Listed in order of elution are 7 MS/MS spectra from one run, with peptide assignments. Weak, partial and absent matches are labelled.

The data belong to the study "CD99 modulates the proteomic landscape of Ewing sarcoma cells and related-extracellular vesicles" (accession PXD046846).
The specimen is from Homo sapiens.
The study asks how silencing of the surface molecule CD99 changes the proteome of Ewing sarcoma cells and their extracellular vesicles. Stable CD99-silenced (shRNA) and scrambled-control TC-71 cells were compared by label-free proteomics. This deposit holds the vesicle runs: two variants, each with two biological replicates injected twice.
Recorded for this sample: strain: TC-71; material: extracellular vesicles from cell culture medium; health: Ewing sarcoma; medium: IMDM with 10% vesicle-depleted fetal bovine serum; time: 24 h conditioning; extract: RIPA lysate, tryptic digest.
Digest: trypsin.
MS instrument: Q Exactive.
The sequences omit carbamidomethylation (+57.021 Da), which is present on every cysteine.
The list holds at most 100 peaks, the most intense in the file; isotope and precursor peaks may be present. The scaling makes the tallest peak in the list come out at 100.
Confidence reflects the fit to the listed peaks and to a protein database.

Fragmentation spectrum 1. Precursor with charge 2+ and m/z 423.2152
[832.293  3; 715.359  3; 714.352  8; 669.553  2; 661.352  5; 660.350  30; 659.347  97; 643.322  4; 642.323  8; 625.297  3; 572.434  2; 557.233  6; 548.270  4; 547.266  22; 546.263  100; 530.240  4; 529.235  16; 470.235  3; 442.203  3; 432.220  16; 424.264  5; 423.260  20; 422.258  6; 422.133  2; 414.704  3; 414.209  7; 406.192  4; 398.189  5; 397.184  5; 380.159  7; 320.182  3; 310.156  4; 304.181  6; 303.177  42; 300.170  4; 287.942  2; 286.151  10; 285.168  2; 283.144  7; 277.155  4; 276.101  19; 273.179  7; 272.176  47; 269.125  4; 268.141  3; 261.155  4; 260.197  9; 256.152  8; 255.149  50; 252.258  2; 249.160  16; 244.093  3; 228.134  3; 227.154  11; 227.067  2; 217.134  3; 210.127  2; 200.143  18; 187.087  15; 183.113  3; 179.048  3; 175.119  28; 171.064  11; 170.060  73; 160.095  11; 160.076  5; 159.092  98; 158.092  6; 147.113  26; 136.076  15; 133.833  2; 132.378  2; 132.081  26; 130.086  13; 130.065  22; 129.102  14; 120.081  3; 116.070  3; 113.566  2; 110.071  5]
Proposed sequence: WIADGQR
Match probability: 0.60
Peak annotations: 158.092 y1-NH3 | 159.092 Imm-W | 160.095 Imm-W iso1 | 175.119 y1 | 244.093 internal ADG | 272.176 a2 | 273.179 a2 iso1 | 285.168 y2-H2O | 286.151 y2-NH3 | 300.170 b2 | 303.177 y2 | 304.181 y2 iso1 | 414.209 p-H2O²⁺ | 414.704 p-NH3²⁺ | 529.235 y5-NH3 | 530.240 y5-NH3 iso1 | 546.263 y5 | 547.266 y5 iso1 | 548.270 y5 iso2 | 642.323 y6-NH3 | 643.322 y6-NH3 iso1 | 659.347 y6 | 660.350 y6 iso1 | 661.352 y6 iso2

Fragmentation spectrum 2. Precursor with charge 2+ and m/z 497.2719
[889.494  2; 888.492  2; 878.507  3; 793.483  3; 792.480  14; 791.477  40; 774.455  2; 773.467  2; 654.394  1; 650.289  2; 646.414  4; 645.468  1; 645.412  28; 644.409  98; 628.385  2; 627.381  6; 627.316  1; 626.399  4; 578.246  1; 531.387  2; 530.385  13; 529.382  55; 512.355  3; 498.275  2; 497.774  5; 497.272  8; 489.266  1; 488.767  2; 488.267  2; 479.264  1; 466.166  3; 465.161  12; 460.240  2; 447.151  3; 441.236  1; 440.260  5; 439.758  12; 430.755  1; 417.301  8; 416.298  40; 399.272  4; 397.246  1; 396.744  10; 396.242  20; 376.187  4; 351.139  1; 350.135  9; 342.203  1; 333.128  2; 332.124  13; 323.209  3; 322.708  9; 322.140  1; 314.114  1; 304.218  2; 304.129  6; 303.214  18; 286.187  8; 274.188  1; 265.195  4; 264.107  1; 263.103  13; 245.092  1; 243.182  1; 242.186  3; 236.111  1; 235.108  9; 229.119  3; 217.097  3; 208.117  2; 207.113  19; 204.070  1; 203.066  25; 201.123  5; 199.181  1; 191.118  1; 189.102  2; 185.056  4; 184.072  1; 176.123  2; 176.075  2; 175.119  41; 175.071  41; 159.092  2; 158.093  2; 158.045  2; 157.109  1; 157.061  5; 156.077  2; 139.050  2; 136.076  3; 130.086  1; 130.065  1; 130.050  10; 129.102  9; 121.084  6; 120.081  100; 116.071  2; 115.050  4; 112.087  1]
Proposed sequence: DSFDIIKR
Match probability: 0.99
Peak annotations: 112.087 Imm-R-NH3 | 120.081 Imm-F | 121.084 Imm-F iso1 | 157.109 y1-H2O | 158.093 y1-NH3 | 175.071 a2 | 175.119 y1 | 176.075 a2 iso1 | 176.123 y1 iso1 | 185.056 b2-H2O | 201.123 internal DI-CO | 203.066 b2 | 204.070 b2 iso1 | 207.113 internal SF-CO | 208.117 internal SF-CO iso1 | 217.097 internal SF-H2O | 229.119 internal DI | 235.108 internal SF | 236.111 internal SF iso1 | 242.186 internal IK | 263.103 internal FD | 264.107 internal FD iso1 | 265.195 y4²⁺ | 286.187 y2-NH3 | 303.214 y2 | 304.218 y2 iso1 | 322.140 a3 | 322.708 y5²⁺ | 323.209 y5²⁺ iso1 | 332.124 b3-H2O | 333.128 b3-H2O iso1 | 342.203 internal DII | 350.135 b3 | 351.139 b3 iso1 | 376.187 internal FDI | 396.242 y6²⁺ | 396.744 y6²⁺ iso1 | 397.246 y6²⁺ iso2 | 399.272 y3-NH3 | 416.298 y3 | 417.301 y3 iso1 | 430.755 y7-H2O²⁺ | 439.758 y7²⁺ | 440.260 y7²⁺ iso1 | 447.151 b4-H2O | 465.161 b4 | 466.166 b4 iso1 | 488.267 p-H2O²⁺ | 488.767 p-H2O²⁺ iso1 | 489.266 p-H2O²⁺ iso2 | 497.272 p²⁺ | 497.774 p²⁺ iso1 | 498.275 p²⁺ iso2 | 512.355 y4-NH3 | 529.382 y4 | 530.385 y4 iso1 | 531.387 y4 iso2 | 578.246 b5 | 626.399 y5-H2O | 627.381 y5-NH3 | 628.385 y5-NH3 iso1 | 644.409 y5 | 645.412 y5 iso1 | 646.414 y5 iso2 | 773.467 y6-H2O | 774.455 y6-NH3 | 791.477 y6 | 792.480 y6 iso1 | 793.483 y6 iso2 | 878.507 y7

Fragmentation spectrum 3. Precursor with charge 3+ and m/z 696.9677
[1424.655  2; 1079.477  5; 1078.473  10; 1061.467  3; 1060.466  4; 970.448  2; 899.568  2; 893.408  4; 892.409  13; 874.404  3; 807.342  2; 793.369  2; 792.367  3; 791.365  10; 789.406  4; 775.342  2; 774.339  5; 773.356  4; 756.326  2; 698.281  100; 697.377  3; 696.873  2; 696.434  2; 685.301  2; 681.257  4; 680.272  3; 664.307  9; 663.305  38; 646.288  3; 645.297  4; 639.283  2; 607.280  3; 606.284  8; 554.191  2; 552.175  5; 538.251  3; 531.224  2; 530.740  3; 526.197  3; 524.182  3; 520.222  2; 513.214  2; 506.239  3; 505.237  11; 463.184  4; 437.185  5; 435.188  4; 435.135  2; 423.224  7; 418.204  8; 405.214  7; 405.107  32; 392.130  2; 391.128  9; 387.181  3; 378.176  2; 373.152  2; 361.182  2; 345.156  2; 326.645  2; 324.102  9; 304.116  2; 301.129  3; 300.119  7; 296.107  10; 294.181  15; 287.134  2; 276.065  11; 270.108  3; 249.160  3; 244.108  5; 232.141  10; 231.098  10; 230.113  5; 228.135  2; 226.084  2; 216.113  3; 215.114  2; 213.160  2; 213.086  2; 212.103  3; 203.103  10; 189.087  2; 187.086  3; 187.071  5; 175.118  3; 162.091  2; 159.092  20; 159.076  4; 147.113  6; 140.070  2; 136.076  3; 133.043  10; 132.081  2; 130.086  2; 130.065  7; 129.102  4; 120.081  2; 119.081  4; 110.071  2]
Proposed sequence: unidentified

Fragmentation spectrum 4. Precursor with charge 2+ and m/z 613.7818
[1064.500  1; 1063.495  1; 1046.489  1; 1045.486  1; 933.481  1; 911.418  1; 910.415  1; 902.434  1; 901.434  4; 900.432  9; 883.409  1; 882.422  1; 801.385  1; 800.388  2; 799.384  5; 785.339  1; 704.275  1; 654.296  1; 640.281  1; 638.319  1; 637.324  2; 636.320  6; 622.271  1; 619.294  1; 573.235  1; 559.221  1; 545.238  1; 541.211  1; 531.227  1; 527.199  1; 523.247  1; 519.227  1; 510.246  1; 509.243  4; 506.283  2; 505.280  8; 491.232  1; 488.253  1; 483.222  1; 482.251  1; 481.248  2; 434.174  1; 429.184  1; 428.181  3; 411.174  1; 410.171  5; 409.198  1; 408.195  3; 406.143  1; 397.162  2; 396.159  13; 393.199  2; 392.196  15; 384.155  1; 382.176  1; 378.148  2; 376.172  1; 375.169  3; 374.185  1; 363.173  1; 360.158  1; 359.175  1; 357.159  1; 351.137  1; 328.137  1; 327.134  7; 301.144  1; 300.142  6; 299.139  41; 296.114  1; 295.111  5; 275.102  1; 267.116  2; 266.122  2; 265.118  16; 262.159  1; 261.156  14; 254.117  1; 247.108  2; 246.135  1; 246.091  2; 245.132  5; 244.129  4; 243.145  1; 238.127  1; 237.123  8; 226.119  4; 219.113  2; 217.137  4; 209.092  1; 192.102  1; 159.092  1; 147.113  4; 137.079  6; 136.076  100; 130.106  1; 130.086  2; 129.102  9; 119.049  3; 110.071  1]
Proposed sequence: YYTYMIMNK
Match probability: 0.99
Peak annotations: 129.102 y1-H2O | 130.086 y1-NH3 | 130.106 y1-H2O iso1 | 136.076 Imm-Y | 137.079 Imm-Y iso1 | 147.113 y1 | 217.137 internal MI-CO | 237.123 internal YT-CO | 238.127 internal YT-CO iso1 | 243.145 y2-H2O | 244.129 y2-NH3 | 245.132 internal MI | 246.091 internal MN | 246.135 internal MI iso1 | 247.108 internal YT-H2O | 261.156 y2 | 262.159 y2 iso1 | 265.118 internal YT | 266.122 internal YT iso1 | 267.116 internal YM-CO | 295.111 internal YM | 296.114 internal YM iso1 | 299.139 a2 | 300.142 a2 iso1 | 301.144 a2 iso2 | 327.134 b2 | 328.137 b2 iso1 | 359.175 internal IMN | 374.185 y3-H2O | 375.169 y3-NH3 | 376.172 internal MIM | 378.148 internal TYM-H2O | 392.196 y3 | 393.199 y3 iso1 | 396.159 internal TYM | 397.162 internal TYM iso1 | 408.195 internal YMI | 409.198 internal YMI iso1 | 410.171 b3-H2O | 411.174 b3-H2O iso1 | 428.181 b3 | 429.184 b3 iso1 | 488.253 y4-NH3 | 505.280 y4 | 506.283 y4 iso1 | 509.243 internal TYMI | 510.246 internal TYMI iso1 | 523.247 y8-H2O²⁺ | 559.221 internal YTYM | 573.235 b4-H2O | 619.294 y5-NH3 | 636.320 y5 | 637.324 y5 iso1 | 704.275 b5-H2O | 799.384 y6 | 800.388 y6 iso1 | 801.385 y6 iso2 | 882.422 y7-H2O | 883.409 y7-NH3 | 900.432 y7 | 901.434 y7 iso1 | 902.434 y7 iso2 | 1045.486 y8-H2O | 1046.489 y8-H2O iso1 | 1063.495 y8 | 1064.500 y8 iso1

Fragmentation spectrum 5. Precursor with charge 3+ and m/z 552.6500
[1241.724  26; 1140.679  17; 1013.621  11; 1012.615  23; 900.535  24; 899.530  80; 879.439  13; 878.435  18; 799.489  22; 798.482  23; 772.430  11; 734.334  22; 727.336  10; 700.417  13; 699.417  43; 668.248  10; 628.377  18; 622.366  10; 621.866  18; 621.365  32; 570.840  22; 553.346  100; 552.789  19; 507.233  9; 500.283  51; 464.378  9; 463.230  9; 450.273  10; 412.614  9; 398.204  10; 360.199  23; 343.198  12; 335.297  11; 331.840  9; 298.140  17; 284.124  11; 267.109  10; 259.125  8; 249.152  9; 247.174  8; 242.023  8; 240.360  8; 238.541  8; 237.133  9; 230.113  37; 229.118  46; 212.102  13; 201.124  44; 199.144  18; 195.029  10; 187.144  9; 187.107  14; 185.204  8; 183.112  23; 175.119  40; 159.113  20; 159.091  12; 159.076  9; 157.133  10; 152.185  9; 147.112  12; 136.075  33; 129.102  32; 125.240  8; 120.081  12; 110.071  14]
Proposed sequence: IDSVTGAITVAKPLDR
Match probability: 0.99
Peak annotations: 159.076 internal TG | 159.113 internal SV-CO | 175.119 y1 | 187.107 internal SV | 201.124 a2 | 212.102 internal TGA-H2O | 229.118 b2 | 230.113 internal TGA | 298.140 b3-H2O | 343.198 internal TGAI | 450.273 y8²⁺ | 500.283 y4 | 570.840 y11²⁺ | 621.365 y12²⁺ | 621.866 y12²⁺ iso1 | 622.366 y12²⁺ iso2 | 628.377 y5 | 699.417 y6 | 700.417 y6 iso1 | 798.482 y7 | 799.489 y7 iso1 | 899.530 y8 | 900.535 y8 iso1 | 1012.615 y9 | 1013.621 y9 iso1 | 1140.679 y11 | 1241.724 y12

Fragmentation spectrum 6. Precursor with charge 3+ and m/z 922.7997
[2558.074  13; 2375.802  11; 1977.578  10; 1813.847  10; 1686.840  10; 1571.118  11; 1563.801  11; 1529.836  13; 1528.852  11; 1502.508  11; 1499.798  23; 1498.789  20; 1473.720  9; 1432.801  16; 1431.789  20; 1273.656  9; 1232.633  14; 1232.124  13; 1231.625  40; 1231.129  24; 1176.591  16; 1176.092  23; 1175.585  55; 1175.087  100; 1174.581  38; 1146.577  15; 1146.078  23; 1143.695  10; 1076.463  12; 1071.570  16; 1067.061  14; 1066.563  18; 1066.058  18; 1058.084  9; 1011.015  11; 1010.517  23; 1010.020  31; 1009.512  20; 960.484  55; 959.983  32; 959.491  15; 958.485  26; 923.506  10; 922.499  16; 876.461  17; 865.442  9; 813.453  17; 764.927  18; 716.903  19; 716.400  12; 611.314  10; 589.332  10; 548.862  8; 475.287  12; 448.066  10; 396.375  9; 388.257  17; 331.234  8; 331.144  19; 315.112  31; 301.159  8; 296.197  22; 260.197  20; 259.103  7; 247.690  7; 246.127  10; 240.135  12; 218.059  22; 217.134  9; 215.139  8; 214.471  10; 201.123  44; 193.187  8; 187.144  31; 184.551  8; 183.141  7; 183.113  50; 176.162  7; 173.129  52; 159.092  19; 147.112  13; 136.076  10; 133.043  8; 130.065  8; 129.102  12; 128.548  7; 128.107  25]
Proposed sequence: not identified

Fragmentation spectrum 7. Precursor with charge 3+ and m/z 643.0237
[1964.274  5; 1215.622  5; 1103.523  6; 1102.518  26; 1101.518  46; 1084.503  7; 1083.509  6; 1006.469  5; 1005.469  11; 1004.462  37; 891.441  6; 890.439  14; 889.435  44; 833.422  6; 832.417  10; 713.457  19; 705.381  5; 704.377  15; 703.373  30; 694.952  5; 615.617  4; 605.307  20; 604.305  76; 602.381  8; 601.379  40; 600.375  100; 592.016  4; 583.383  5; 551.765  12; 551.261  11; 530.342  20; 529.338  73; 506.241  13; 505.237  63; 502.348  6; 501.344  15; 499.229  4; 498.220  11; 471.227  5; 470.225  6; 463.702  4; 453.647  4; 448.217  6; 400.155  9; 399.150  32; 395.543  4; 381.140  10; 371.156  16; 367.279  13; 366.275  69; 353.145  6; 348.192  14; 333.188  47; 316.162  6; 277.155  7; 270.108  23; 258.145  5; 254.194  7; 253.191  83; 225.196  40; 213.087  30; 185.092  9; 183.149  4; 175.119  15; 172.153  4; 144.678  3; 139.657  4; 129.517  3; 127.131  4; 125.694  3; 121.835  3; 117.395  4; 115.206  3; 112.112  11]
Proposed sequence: none found